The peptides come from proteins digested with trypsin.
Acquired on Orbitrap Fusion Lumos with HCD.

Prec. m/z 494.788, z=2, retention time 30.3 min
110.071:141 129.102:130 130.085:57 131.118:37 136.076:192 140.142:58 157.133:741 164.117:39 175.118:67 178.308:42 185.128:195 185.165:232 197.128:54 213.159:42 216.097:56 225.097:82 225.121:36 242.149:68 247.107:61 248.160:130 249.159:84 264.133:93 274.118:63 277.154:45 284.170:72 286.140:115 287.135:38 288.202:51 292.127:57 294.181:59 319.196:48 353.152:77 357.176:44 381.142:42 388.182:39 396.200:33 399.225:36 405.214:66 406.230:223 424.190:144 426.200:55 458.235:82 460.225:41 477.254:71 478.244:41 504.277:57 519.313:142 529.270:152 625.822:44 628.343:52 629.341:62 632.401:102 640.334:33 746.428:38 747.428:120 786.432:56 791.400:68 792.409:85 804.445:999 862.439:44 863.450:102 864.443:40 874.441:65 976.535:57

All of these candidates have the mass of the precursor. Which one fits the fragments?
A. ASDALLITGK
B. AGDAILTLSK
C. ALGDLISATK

Answer: C (ALGDLISATK). b and y ions with a match: 0 for A, 0 for B and 10 for C.

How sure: 0.99
Matched peaks: {"y2": 248.160, "y3": 319.196, "y4": 406.230, "y5": 519.313, "y6": 632.401, "y7": 747.428, "y8": 804.445, "b2": 185.128, "b3": 242.149, "b4": 357.176, "y1-H2O": 129.102, "y1-NH3": 130.085, "y8-H2O": 786.432, "a2": 157.133, "int. LGD": 286.140, "int. LGDL": 399.225}
Looks chimeric with: VIQYLAYVASSHK, charge 3, m/z 493.61; its peaks: b2 213.159, y2 284.170, y4 458.235, y5 529.270, y6 628.343, y7 791.400, y8 862.439